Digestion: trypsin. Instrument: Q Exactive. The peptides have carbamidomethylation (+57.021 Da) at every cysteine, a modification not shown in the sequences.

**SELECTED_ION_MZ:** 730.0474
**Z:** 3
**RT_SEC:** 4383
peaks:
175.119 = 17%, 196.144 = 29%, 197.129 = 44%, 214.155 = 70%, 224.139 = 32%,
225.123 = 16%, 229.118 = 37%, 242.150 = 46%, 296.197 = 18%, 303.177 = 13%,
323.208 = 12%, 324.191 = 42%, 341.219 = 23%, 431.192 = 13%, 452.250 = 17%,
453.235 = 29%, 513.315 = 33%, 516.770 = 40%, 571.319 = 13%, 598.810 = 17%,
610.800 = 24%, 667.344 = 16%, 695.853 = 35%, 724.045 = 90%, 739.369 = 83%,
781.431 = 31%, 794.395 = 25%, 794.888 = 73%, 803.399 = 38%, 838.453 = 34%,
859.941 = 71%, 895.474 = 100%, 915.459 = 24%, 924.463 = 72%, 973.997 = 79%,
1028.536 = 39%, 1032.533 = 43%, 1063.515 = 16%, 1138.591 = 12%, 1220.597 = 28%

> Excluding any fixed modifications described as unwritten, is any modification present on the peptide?
The answer is no.

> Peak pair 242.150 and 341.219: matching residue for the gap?
The step is 99.069; valine (V) has residue mass 99.068 and matches it.

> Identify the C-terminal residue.
R, arginine.

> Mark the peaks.
y1 +R (175.119), y3 +GA (303.177), y5 +PL (513.315), y8 +PGN (781.431), y9 +G (838.453), y10 +G (895.474), y11 +H (1032.533), y11²⁺ (516.770), y13 +GM (1220.597), y13²⁺ (610.800), y14²⁺ +L (667.344), y15²⁺ +G (695.853), y16²⁺ +S (739.369), y17²⁺ +Q (803.399), y18²⁺ +L (859.941), y19²⁺ +E (924.463), y20²⁺ +V (973.997), b2 +QL (242.150), b3 +V (341.219), y17-H2O²⁺ (794.395), y17-NH3²⁺ (794.888), y19-H2O²⁺ (915.459), b2-H2O (224.139), b2-NH3 (225.123), b3-H2O (323.208), b3-NH3 (324.191), b4-H2O (452.250), b4-NH3 (453.235), b11-H2O (1138.591), a2 (214.155), precursor-H2O³⁺ (724.045), VE internal (229.118)

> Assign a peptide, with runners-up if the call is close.
QLVELQSGLGMHGGPGNPLGAR
How sure: high, 99%

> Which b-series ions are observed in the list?
b2 and b3.

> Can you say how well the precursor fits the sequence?
Calc. m/z 730.0479, error -0.7 ppm.

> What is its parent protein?
L,D-transpeptidase (F7D13_08155, A0ABX6EGU8, Methylocystis rosea), residues 165 to 186; it is shared, with other genes numbering 1.